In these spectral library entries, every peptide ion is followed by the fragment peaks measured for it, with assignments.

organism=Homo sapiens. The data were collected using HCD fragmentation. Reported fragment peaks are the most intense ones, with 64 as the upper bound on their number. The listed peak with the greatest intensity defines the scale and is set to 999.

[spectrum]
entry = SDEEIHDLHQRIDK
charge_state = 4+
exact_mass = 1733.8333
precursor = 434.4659
102.055:253 "imm E"
110.072:999 "imm H"
115.051:262
120.081:303
129.102:475 "y1-H2O"
130.086:460 "y1-NH3"
131.082:65
136.076:128
147.113:392 "y1"
157.061:615
166.061:56
175.072:386 "a2"
181.062:98
197.128:63
199.071:63
203.066:314 "b2"
213.086:52
215.139:62
217.082:342 "int. DE-CO"
231.098:141 "int. EE-CO"
234.124:53
241.080:80 "int. EE-H2O"
245.077:251 "int. DE"
249.098:60
251.150:149 "int. IH"
253.094:257 "int. HD"
258.145:138
259.092:66 "int. EE"
325.671:54
366.178:138 "int. IHD"
374.119:109 "int. DEE"
387.875:139 "y9³⁺"
398.725:185 "y6²⁺"
425.570:54 "y10³⁺"
455.264:251 "y7²⁺"
456.896:56
462.579:120
462.903:140
499.589:62
499.923:142
505.595:612
508.257:188
511.598:68 "y12³⁺"
512.782:231 "y8²⁺"
513.774:116
517.263:218
549.940:110 "y13³⁺"
564.292:67
572.797:98 "y9-NH3²⁺"
578.293:141
581.310:786 "y9²⁺"
587.298:54
606.251:135
620.810:52
637.855:290 "y10²⁺"
638.343:125
641.370:49 "y5-H2O"
659.383:208 "y5"
665.351:54
693.364:109 "y11-H2O²⁺"
702.377:211 "y11²⁺"
796.441:154 "y6"
909.519:68 "y7"
1024.545:164 "y8"
Confidence: very high